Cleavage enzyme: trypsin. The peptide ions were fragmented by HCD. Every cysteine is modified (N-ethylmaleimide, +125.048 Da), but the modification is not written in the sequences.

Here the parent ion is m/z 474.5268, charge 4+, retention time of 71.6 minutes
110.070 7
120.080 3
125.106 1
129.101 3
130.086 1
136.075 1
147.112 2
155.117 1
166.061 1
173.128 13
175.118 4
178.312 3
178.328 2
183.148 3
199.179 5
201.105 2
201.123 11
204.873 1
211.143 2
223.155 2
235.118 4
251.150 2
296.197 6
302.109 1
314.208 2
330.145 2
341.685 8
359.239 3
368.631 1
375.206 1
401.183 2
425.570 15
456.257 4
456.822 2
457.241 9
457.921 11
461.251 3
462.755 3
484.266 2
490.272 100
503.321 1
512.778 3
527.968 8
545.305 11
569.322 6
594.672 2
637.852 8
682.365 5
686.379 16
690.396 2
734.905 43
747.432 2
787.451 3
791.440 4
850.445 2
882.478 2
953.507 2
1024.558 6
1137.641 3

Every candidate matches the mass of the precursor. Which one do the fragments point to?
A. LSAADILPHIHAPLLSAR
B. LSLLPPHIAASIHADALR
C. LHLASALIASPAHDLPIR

Best fit: B
The b and y ions that match come to 3 for A, 22 for B and 3 for C.

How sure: very high, 99%
Fragment ions: 490.272 -> y14³⁺, 734.905 -> y14²⁺, 686.379 -> y13²⁺, 425.570 -> y12³⁺, 173.128 -> a2, 201.123 -> b2, 457.921 -> y13³⁺, 545.305 -> y5, 457.241 -> y4-NH3, 527.968 -> y15³⁺, 637.852 -> y12²⁺, 341.685 -> y6²⁺, 110.070 -> Imm-H, 569.322 -> y11²⁺, 1024.558 -> y10, 296.197 -> b3-H2O, 682.365 -> y6, 175.118 -> y1, 791.440 -> y15²⁺, 235.118 -> int(PH), 456.257 -> y4-H2O, 359.239 -> y3, 512.778 -> y10²⁺, 1137.641 -> y11, 183.148 -> int(LP-CO), 953.507 -> y9, 882.478 -> y8, 314.208 -> b3, 223.155 -> int(HI-CO), 594.672 -> y17³⁺, 211.143 -> int(LP), 251.150 -> int(HI)